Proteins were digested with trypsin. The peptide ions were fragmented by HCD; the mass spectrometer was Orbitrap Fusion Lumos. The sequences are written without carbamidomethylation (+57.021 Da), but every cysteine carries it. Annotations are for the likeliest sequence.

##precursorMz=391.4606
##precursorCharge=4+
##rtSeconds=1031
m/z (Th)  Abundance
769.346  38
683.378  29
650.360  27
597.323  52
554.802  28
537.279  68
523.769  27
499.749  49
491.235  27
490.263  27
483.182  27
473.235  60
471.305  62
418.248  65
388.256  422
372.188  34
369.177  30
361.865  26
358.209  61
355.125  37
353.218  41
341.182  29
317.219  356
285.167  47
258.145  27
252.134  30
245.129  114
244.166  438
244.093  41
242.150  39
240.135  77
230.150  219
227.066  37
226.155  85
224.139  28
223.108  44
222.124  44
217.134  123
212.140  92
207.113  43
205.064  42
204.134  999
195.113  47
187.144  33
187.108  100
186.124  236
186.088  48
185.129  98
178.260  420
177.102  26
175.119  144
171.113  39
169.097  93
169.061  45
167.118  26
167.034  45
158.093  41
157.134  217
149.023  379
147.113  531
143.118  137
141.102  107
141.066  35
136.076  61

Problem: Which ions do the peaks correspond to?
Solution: 147.113 (y1), 204.134 (y2), 317.219 (y3), 388.256 (y4), 230.150 (b2), 358.209 (b3), 473.235 (b4), 186.124 (y2-H2O), 187.108 (y2-NH3), 212.140 (b2-H2O), 341.182 (b3-NH3), 143.118 (GI-CO internal), 157.134 (IA-CO internal), 171.113 (GI internal), 185.129 (IA internal), 205.064 (M[+15.9949]G internal), 240.135 (EK-H2O internal), 242.150 (GIA internal), 244.093 (QD internal), 258.145 (EK internal), 372.188 (KQD internal)

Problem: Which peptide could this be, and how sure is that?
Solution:
#1 TKQDQEKM[+15.9949]GIALGK | 0.99

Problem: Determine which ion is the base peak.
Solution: At m/z 204.134: y2, corresponding to the last 2 residues (GK), charge 1+.

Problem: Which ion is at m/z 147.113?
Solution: The ion observed at m/z 147.113 is y1. It represents the last residue (K), charge 1+.

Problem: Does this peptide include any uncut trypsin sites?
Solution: missed=2; after K2 and K7.